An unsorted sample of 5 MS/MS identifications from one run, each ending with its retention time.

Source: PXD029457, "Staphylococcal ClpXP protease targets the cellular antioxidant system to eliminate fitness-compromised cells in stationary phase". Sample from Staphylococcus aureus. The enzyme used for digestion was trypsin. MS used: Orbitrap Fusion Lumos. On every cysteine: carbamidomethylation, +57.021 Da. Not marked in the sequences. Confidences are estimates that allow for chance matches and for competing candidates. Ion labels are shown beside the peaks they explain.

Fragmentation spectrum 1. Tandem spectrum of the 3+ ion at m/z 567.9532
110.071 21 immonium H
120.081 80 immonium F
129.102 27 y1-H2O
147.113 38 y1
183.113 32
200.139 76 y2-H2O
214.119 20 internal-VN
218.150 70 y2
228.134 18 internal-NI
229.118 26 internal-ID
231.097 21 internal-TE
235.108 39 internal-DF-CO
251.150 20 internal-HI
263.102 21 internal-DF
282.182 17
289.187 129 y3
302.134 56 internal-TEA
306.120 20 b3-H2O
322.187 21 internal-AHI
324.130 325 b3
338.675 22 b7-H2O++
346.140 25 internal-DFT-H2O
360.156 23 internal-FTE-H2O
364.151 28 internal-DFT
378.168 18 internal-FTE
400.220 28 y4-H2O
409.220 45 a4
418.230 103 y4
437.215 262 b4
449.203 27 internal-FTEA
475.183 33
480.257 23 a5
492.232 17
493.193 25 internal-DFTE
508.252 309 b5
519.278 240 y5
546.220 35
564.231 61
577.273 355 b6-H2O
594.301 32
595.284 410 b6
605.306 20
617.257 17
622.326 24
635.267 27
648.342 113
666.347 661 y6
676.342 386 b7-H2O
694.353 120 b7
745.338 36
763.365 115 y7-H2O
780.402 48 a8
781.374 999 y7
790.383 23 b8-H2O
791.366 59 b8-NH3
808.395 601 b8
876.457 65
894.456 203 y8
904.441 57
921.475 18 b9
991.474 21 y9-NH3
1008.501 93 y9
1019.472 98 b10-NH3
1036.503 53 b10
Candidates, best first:
* DAHIASVNIDFTEAAK | 0.99
Recorded at 60.6 min

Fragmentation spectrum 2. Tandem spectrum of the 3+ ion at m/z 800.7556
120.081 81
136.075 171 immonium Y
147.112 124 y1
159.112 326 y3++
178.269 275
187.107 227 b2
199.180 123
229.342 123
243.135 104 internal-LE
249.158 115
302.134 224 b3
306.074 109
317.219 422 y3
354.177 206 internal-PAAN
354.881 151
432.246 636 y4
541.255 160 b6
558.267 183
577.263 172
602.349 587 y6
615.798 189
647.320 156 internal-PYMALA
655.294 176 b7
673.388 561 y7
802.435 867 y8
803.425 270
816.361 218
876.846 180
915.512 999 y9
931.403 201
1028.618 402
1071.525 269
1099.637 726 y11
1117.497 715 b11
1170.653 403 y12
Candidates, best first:
* SVDPAANPYMALAAILEAGLDGIK | 0.99
Recorded at 141.3 min

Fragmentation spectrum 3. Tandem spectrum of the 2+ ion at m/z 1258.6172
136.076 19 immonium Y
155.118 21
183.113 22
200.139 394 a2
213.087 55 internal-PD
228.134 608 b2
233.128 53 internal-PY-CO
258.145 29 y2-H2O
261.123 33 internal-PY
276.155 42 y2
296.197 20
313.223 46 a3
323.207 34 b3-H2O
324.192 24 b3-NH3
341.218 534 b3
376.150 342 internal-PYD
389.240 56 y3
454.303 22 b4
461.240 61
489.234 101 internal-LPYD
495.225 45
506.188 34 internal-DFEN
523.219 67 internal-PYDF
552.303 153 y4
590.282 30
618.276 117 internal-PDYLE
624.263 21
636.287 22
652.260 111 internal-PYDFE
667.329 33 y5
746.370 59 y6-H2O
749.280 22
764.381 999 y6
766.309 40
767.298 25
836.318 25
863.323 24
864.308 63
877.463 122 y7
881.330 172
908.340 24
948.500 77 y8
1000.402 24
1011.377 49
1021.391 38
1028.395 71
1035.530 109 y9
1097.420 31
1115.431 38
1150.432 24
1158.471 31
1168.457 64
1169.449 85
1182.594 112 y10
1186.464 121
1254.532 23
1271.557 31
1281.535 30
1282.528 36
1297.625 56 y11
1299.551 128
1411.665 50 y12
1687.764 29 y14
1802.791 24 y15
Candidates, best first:
* NILLPYDFENDFSAIPDYLEK | 0.99
Recorded at 130.1 min

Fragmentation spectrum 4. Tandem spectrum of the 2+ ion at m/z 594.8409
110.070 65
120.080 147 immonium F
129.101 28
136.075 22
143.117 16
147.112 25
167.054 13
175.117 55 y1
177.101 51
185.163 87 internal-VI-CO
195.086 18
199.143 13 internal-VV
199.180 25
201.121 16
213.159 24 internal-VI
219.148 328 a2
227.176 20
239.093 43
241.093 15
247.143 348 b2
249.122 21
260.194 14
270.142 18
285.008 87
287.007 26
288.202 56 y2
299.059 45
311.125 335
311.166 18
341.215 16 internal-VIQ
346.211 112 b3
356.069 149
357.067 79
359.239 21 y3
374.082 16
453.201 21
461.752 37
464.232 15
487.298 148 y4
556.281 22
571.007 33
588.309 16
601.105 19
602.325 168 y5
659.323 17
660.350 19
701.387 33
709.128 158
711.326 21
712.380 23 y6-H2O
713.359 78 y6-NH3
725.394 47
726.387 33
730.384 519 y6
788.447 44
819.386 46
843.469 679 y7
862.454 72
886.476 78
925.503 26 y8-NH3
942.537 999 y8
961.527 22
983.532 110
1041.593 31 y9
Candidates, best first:
* FVVIQDQALR | 0.99
Recorded at 48.1 min

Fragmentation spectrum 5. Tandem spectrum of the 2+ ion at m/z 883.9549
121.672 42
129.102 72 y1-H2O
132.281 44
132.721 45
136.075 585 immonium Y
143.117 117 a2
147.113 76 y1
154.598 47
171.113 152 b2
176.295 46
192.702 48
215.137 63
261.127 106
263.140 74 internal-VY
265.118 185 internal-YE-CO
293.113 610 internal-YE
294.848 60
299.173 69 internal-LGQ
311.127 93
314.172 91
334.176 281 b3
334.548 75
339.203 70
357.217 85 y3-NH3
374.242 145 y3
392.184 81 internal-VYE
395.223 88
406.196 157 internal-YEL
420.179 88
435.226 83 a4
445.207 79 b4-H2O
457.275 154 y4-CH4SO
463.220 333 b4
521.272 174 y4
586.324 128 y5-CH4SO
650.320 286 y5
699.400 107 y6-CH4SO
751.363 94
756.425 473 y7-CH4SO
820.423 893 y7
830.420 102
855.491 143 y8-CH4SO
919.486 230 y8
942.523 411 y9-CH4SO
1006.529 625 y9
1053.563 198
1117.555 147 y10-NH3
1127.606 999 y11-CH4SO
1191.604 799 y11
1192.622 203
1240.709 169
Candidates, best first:
* AVYELGQSVGIEM(+15.99)NLK | 0.99
Recorded at 68.0 min